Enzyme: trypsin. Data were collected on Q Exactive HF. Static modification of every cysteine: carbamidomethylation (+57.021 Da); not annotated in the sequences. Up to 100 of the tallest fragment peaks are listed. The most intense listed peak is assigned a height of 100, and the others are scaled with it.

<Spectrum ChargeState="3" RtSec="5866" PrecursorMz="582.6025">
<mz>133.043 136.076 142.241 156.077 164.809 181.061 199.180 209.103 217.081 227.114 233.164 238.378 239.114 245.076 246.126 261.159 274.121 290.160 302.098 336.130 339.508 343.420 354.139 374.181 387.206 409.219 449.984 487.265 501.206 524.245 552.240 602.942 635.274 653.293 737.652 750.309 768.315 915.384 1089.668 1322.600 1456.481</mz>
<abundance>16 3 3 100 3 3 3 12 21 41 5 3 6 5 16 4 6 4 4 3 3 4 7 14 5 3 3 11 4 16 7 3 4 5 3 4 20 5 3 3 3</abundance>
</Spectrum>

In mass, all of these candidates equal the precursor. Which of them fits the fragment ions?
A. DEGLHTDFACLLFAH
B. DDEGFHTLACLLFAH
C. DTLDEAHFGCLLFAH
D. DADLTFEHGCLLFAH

A: DEGLHTDFACLLFAH. b and y ions matched in the spectrum: 10 for A, 5 for B, 5 for C and 5 for D.

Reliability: secure
Fragment matches: 133.04 C(cam) immonium | 156.08 y1 | 209.10 y2-H2O | 217.08 a2 | 227.11 y2 | 233.16 int. LF-CO | 239.11 int. HT | 245.08 b2 | 246.13 int. CL-CO | 261.16 int. LF | 274.12 int. CL | 302.10 b3 | 336.13 int. HTD-H2O | 354.14 int. HTD | 374.18 y3 | 387.21 int. CLL | 409.22 int. GLHT | 487.27 y4 | 501.21 int. HTDF | 524.25 a5 | 552.24 b5 | 635.27 b6-H2O | 653.29 b6 | 750.31 b7-H2O | 768.32 b7 | 915.38 b8